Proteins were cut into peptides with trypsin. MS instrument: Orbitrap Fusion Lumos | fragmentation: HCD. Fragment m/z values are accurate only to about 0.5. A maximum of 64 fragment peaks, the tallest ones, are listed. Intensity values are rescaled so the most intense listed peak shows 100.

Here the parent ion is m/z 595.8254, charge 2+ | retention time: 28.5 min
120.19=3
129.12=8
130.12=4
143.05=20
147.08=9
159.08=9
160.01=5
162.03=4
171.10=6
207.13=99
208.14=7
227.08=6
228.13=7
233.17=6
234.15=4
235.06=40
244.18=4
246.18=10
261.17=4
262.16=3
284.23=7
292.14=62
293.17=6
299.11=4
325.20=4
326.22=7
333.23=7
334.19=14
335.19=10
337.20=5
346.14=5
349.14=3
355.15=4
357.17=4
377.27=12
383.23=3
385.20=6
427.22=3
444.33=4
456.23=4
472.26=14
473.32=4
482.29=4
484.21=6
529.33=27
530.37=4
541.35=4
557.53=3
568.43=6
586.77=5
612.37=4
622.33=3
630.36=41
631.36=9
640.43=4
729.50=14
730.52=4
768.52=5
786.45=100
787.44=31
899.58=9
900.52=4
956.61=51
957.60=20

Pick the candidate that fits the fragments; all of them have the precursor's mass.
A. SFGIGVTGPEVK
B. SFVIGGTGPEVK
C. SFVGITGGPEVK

SFGIGVTGPEVK, labeled A. b and y ions with a match: 11 for A, 8 for B and 9 for C.

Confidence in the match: 0.99
Assignments: imm F = 120.19; y1-H2O = 129.12; y1 = 147.08; a2 = 207.13; b2 = 235.06; y2 = 246.18; b3 = 292.14; a4 = 377.27; b5-H2O = 444.33; y4 = 472.26; y4 isotope = 473.32; y5 = 529.33; y5 isotope = 530.37; y6-H2O = 612.37; y6 = 630.36; y6 isotope = 631.36; y7 = 729.50; y7 isotope = 730.52; y8-H2O = 768.52; y8 = 786.45; y8 isotope = 787.44; y9 = 899.58; y9 isotope = 900.52; y10 = 956.61; y10 isotope = 957.60